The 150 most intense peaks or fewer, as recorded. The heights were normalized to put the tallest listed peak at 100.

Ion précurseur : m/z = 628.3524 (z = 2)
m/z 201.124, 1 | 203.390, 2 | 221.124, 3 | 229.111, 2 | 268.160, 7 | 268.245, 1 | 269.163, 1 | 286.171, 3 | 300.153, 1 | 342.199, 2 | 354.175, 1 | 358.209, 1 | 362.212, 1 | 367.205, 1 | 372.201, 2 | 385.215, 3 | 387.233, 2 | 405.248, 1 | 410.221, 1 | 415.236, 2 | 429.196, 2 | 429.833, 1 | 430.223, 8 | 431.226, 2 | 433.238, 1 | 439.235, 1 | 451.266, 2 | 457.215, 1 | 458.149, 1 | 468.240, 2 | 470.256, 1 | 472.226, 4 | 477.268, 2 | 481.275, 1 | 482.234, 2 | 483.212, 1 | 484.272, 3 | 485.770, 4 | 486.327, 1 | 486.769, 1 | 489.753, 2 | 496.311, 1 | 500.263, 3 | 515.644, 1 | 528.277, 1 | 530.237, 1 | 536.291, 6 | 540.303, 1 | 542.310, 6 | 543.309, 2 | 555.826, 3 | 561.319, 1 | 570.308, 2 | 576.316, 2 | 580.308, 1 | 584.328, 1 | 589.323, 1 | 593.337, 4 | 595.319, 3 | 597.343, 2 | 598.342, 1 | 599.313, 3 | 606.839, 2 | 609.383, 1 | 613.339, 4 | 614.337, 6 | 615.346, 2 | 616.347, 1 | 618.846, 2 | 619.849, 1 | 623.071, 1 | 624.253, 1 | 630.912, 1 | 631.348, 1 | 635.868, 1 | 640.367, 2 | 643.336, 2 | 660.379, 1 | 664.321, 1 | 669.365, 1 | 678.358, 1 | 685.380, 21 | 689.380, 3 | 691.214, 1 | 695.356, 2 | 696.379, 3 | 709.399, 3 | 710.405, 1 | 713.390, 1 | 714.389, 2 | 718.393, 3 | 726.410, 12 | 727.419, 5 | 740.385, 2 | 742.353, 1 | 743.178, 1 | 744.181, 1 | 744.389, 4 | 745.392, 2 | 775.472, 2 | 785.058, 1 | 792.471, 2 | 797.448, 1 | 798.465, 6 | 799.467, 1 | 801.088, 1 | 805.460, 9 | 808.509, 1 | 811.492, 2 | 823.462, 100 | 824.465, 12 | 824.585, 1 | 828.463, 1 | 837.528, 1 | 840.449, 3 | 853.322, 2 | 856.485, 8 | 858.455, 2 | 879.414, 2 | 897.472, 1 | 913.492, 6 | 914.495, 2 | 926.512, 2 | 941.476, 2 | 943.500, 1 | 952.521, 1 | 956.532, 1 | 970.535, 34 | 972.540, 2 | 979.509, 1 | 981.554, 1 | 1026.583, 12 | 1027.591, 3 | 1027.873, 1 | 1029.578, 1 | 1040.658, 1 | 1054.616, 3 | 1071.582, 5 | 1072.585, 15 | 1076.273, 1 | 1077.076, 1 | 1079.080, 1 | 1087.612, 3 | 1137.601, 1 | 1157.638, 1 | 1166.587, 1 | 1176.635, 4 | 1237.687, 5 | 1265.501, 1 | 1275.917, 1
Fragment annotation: 385.215 y3 +THK, 613.339 y5 +LD, 726.410 y6 +L, 823.462 y7 +P, 970.535 y8 +F, 485.770 y8(2+), 1071.582 y9 +T, 536.291 y9(2+), 286.171 b3 +ALT, 433.238 b4 +F, 972.540 b9, 367.205 y3-H2O, 482.234 y4-H2O, 483.212 y4-NH3, 595.319 y5-H2O, 709.399 y6-NH3, 805.460 y7-H2O, 952.521 y8-H2O, 584.328 y10-NH3(2+), 268.160 b3-H2O, 415.236 b4-H2O, 405.248 a4, 342.199 internal LLD, 358.209 internal FPL, 540.303 internal PLLDT, 269.163 b3-H2O M+1, 710.405 y6-NH3 M+1, 727.419 y6 M+1, 824.465 y7 M+1
Leading candidate: ALTFPLLDTHK (confidence 99%)
Elemental formula: C59H94N14O16 | Monoisotopic mass: 1254.6972 Da | Precursor error: -5.6 ppm | Explained intensity: 46% | Bonds covered: 7 of 10 | Protein match: Methyltransferase type 11 domain-containing protein (PDIGIT_LOCUS3266, A0A9W4XFW8) | Protein positions: 148-158 | Protein's organism: Periconia digitata | Peptide ends: one end was not made by the enzyme

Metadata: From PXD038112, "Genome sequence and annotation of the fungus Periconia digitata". The sample comes from Periconia digitata. Conditions of this sample: strain: Y3 (CNCM I-4278); material: mycelium. Protein cleavage by trypsin. Acquisition instrument: timsTOF Pro.